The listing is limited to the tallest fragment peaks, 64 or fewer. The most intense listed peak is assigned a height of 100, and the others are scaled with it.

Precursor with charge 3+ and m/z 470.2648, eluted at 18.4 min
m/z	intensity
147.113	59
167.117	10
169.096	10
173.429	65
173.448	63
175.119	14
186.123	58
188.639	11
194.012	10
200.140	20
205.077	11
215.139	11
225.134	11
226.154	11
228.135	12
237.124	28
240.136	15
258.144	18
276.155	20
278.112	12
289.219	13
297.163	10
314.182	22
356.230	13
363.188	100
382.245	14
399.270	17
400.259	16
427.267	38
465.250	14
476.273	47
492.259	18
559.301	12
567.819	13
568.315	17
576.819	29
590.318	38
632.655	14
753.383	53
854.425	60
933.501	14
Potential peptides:
* AGKGIKTYNISEK (near certain, 99%)
Modifications: none
Molecular formula: C62H105N17O20
Monoisotopic mass: 1407.7722 Da
Error: +0.3 ppm
Protein match: DNA gyrase subunit A (gyrA, Q18C90)
Neutral mass: 1407.773 Da
Peak labels: y3 = 363.188; y7 = 854.425; y1 = 147.113; internal GK = 186.123; y6 = 753.383; y4 = 476.273; y5 = 590.318; b5 = 427.267; y10++ = 576.819; b4 = 314.182; y2 = 276.155; internal NI-CO = 200.140; y2-H2O = 258.144; a5 = 399.270; internal GIKT = 400.259; b3-NH3 = 240.136; b9 = 933.501; y10-H2O++ = 567.819; internal GKGI = 356.230; internal NI = 228.135; internal YN = 278.112

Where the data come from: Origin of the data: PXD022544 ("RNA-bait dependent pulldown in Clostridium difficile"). Organism(s): Clostridioides difficile 630. RNA-binding proteins of Clostridium difficile strain 630 were captured from cell lysate with biotinylated bait RNAs on streptavidin beads and identified by mass spectrometry. Sample conditions: strain: 630; material: cell lysate; extract: RNA-bait pull-down eluate (streptavidin beads). Digest: trypsin. Recorded with HCD fragmentation (instrument: Orbitrap Fusion).